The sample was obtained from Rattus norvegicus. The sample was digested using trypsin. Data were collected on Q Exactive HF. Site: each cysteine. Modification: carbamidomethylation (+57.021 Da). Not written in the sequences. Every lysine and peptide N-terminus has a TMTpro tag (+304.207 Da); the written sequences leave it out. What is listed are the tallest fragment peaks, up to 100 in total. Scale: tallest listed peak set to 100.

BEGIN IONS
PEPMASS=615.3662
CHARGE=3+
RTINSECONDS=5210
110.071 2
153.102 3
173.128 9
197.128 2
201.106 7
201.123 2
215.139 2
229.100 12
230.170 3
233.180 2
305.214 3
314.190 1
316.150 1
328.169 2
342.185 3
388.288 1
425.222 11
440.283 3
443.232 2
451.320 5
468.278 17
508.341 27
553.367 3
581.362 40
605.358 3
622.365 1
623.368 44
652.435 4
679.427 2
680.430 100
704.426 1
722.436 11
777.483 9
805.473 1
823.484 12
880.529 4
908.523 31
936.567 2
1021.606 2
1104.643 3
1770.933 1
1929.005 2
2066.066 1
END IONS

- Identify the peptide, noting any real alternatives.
  - YIVPMITVDGK (very strong)

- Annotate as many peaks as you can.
  b3 680.430, y3 623.368, b2 581.362, b5 908.523, y2 508.341, b1 468.278, internal PM 229.100, y5 823.484, y4 722.436, b4 777.483, internal TV-CO 173.128, internal PM-CO 201.106, y1 451.320, a3 652.435, a5 880.529, internal PMI 342.185, whole tag 305.214, b7-H2O 1104.643, a2 553.367, a1 440.283, y3-H2O 605.358, internal TV 201.123, y6 936.567, internal IT 215.139, internal VP 197.128, internal VPM 328.169, internal PMIT 443.232, b6 1021.606, y5-H2O 805.473, internal TVD 316.150, y4-H2O 704.426

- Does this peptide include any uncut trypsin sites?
  None were missed.

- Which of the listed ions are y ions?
  y1, y2, y3, y4, y5 and y6.